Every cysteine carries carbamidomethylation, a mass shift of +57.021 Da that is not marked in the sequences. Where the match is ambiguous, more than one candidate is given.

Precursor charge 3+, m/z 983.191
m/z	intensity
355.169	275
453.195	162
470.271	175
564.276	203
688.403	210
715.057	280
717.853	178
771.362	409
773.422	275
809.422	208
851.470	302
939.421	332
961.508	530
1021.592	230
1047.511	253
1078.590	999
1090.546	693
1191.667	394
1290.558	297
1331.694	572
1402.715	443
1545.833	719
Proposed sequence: LLEPVYM(ox)VEIQAPEGALGGIYSVLNQK
Confidence: 90%
Next best: none
PTMs: oxidation on M7
Elemental formula: C134H215N31O41S
Theoretical neutral mass: 2946.5412 Da
Explained intensity: 63%
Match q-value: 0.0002
Neutral mass: 2946.551 Da
Ion assignments:
- 688.40: y6
- 851.47: y7
- 1078.59: y10
- 1191.67: y11
- 1545.83: y15
- 773.42: y15++
- 961.51: b8
- 1090.55: b9
- 1331.69: b11
- 1402.72: b12

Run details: This one is from Arabidopsis thaliana. Recorded for this sample: strain: Col-0; time: 2.5 weeks growth; medium: soil, 16 hour photoperiod. The digestion used trypsin. Measured on Q Exactive.